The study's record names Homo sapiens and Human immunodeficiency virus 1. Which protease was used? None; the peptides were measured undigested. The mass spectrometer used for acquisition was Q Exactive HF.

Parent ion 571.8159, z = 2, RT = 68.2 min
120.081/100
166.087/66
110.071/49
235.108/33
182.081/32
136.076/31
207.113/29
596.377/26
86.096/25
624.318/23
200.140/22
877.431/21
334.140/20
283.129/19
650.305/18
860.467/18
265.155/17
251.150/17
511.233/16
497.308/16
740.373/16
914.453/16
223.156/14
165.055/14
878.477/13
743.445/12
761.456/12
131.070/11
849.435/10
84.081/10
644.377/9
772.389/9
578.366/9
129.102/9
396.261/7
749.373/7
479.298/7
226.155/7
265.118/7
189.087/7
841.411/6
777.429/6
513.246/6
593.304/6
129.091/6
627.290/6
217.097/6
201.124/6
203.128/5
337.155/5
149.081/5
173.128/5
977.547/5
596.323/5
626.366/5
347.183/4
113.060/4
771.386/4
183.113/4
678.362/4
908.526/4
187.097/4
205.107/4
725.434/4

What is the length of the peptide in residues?
Its length is 10 residues.

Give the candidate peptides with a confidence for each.
YAFPKAVTVF, probability 99%

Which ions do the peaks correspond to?
ion	m/z
K-NH3 immonium	84.081
F immonium	120.081
Y immonium	136.076
y1	166.087
a2	207.113
b2-H2O	217.097
b2	235.108
y2	265.155
internal PKAV	396.261
internal PKAVT	497.308
internal PKAVTV	596.377
b6	678.362
y7-H2O	743.445
y7	761.456
b7	777.429
b8-H2O	860.467
b8	878.477
y8	908.526
b9	977.547
Probably mixed in: NIHDIFHVF (2+, m/z 571.29): b5 593.304, b6 740.373, b7 877.431, y7 914.453